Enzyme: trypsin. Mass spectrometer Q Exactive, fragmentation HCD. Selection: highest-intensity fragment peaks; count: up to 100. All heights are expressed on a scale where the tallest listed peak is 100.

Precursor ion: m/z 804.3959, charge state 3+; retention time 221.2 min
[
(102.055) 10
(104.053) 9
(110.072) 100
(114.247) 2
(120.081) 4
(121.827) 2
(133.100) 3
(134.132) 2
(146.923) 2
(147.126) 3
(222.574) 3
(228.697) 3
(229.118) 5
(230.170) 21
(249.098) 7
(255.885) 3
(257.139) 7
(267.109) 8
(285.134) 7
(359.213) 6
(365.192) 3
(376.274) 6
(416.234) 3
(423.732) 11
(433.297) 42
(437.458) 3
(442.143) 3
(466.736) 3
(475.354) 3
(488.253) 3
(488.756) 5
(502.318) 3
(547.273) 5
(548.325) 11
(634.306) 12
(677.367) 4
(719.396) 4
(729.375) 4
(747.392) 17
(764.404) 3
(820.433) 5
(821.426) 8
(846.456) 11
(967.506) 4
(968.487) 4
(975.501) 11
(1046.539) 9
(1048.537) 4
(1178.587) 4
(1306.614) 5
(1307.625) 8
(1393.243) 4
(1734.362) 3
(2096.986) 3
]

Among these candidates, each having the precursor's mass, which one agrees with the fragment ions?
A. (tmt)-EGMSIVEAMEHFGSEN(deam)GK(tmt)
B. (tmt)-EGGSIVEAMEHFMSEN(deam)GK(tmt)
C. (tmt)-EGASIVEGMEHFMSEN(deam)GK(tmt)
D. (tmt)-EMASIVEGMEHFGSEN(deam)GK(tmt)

It is A, (tmt)-EGMSIVEAMEHFGSEN(deam)GK(tmt). Series b and y, matched ions: 16 for A, 7 for B, 7 for C and 10 for D.

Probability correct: 99%
Peaks accounted for:
m/z 376.274: y1
m/z 433.297: y2
m/z 548.325: y3
m/z 677.367: y4
m/z 764.404: y5
m/z 821.426: y6
m/z 968.487: y7
m/z 359.213: b1
m/z 416.234: b2
m/z 547.273: b3
m/z 634.306: b4
m/z 747.392: b5
m/z 846.456: b6
m/z 975.501: b7
m/z 1046.539: b8
m/z 1306.614: b10
m/z 729.375: b5-H2O
m/z 719.396: a5
m/z 229.118: internal-VE
m/z 249.098: internal-EH-H2O
m/z 257.139: internal-HF-CO
m/z 267.109: internal-EH
m/z 285.134: internal-HF
m/z 102.055: immonium E
m/z 104.053: immonium M
m/z 110.072: immonium H
m/z 120.081: immonium F
m/z 230.170: intact tag
m/z 1307.625: b10 isotope